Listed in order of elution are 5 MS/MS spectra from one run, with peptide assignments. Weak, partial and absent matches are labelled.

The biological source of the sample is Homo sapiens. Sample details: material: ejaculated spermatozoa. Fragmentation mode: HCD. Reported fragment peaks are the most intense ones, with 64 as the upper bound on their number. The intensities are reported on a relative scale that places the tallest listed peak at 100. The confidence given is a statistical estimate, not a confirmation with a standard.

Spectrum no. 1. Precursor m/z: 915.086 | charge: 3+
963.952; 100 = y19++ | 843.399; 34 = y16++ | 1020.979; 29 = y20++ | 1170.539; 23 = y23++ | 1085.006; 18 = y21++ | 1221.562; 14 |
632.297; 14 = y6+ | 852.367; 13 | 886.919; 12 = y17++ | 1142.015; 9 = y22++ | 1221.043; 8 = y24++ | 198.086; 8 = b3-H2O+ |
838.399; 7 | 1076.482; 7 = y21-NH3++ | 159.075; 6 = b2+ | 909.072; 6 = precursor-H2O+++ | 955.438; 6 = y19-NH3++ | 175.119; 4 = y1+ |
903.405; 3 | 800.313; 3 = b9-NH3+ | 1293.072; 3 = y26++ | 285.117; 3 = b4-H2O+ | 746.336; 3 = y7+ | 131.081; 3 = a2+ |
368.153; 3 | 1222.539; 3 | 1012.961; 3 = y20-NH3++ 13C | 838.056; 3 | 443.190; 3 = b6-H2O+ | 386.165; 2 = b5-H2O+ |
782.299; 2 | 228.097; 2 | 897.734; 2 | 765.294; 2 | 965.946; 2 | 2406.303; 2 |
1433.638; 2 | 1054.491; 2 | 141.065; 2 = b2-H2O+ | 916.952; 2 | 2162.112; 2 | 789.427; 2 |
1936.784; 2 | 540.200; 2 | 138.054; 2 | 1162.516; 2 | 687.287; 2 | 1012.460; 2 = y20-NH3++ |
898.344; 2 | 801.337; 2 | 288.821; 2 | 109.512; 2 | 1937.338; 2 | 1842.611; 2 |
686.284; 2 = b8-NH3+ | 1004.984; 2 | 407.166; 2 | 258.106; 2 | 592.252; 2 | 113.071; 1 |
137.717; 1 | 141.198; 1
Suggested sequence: GTGSTGNQNPGSPRPGSTGTWNPGSSER
Confidence: 0.90
Formula: C110H171N39O44; Theoretical neutral mass: 2742.2342 Da; Intensity explained: 75%; Backbone bonds with an ion: 12 of 27; Source protein: Fibrinogen alpha chain (FGA, P02671); Organism: Homo sapiens

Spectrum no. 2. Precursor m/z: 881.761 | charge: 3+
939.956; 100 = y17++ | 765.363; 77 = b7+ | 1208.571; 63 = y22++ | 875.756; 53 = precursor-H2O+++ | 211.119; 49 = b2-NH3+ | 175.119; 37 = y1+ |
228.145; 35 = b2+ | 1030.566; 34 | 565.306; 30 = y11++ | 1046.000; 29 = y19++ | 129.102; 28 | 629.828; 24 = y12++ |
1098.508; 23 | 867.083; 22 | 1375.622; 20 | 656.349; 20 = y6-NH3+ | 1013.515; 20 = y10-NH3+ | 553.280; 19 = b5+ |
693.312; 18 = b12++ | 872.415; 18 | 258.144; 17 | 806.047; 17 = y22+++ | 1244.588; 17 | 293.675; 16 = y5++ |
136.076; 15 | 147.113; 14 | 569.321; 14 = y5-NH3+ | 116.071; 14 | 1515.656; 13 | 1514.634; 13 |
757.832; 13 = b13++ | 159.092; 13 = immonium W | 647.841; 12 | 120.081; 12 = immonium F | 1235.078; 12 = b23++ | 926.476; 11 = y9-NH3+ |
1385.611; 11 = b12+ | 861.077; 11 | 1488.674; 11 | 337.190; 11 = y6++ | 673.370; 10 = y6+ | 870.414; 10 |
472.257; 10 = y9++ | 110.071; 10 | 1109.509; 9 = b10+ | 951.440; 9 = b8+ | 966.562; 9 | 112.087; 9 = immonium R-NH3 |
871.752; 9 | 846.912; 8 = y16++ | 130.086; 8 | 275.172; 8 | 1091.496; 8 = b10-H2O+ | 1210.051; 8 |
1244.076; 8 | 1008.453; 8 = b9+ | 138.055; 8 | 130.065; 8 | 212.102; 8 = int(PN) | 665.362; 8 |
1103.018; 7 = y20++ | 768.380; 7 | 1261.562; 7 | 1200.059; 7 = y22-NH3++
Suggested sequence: ARPNNPDWGTFEEVSGNVSPGTRR
Confidence: 0.99
Formula: C112H171N37O38; Theoretical neutral mass: 2642.2586 Da; Intensity explained: 67%; Backbone bonds with an ion: 13 of 23; Source protein: Fibrinogen alpha chain (FGA, P02671); Organism: Homo sapiens

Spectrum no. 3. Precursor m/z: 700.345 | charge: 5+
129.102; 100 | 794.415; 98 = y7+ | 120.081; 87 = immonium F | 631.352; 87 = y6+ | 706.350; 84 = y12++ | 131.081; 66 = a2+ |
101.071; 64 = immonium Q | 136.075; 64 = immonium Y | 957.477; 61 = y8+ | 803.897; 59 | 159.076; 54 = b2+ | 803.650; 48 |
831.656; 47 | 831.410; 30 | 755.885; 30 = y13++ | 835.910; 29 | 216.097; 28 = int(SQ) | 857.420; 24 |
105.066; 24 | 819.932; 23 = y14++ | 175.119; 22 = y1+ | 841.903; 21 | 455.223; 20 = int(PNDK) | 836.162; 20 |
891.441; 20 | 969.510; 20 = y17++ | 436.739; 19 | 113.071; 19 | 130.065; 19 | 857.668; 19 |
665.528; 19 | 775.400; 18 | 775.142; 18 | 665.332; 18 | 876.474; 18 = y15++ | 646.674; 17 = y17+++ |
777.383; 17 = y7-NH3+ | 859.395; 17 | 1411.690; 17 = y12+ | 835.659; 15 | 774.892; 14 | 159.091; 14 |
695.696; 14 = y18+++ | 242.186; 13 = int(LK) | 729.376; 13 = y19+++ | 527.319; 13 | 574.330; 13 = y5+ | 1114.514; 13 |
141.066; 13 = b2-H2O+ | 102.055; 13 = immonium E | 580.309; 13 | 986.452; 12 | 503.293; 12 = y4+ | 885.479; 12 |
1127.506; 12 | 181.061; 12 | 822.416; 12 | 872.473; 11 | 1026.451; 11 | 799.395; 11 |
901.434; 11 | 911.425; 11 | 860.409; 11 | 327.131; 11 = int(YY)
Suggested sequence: ASQN[Deamidated]SFRIEYDTFGELKVPNDKYYGAQTVR
Confidence: 0.50
Lower-ranked matches: ASQ[Deamidated]NSFRIEYDTFGELKVPNDKYYGAQTVR (confidence 0.40)
The site of the modification is ambiguous.
Source protein: Fumarate hydratase, mitochondrial (FH, P07954); Organism: Homo sapiens

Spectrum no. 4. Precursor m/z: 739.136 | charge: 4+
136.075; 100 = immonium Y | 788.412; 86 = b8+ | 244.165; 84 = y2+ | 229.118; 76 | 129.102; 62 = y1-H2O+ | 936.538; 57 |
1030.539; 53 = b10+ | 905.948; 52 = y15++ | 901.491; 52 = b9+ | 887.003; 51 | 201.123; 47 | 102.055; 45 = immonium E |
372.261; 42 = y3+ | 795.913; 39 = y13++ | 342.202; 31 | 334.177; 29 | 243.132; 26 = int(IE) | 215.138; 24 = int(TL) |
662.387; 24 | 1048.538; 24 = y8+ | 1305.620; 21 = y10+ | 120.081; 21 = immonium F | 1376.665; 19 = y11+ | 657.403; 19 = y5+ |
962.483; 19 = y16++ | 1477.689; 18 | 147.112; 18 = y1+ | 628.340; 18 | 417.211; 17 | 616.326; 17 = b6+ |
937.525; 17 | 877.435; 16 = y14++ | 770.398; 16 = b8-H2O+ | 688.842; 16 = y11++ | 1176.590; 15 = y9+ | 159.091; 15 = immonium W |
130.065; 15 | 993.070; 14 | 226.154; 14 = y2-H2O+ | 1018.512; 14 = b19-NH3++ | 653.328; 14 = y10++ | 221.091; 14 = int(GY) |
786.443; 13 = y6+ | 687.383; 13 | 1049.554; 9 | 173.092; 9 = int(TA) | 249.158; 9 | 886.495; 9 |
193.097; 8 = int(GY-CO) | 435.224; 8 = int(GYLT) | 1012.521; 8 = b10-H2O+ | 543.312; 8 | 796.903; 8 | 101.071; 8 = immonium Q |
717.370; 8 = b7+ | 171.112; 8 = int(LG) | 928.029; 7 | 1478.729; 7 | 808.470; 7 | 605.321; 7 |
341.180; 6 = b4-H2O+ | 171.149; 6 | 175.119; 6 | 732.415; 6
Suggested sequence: GSTLKETAIELGYLTAEQFDEWVKPK
Confidence: 0.99
Formula: C135H209N31O43; Theoretical neutral mass: 2952.5121 Da; Intensity explained: 67%; Backbone bonds with an ion: 17 of 25; Source protein: Fumarate hydratase, mitochondrial (FH, P07954); Organism: Homo sapiens

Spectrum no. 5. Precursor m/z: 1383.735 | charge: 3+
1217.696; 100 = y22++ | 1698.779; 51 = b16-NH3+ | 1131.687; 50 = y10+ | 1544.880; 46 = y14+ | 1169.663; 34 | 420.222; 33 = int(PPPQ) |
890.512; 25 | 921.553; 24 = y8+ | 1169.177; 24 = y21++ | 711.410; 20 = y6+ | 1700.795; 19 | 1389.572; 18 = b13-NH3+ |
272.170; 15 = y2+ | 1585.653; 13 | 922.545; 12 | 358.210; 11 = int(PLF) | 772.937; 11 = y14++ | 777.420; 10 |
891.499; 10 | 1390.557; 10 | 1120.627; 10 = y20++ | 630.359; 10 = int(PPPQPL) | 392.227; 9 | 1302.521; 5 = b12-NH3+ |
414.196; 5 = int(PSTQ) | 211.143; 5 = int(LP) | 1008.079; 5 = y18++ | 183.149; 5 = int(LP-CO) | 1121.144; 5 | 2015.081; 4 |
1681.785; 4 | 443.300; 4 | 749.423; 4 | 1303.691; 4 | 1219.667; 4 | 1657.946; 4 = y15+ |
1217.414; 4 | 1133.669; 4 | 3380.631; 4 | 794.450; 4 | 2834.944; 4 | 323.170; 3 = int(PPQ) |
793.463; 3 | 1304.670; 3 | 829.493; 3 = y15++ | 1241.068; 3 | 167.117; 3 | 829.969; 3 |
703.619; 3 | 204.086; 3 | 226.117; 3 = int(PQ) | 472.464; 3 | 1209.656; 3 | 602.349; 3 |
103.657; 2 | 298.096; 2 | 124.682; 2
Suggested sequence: FNGITNTSMSHESPVLPPPQPLFLPSTQPLPLPQTLPR
Confidence: 0.90
Formula: C190H298N48O54S; Theoretical neutral mass: 4148.1769 Da; Intensity explained: 67%; Backbone bonds with an ion: 10 of 37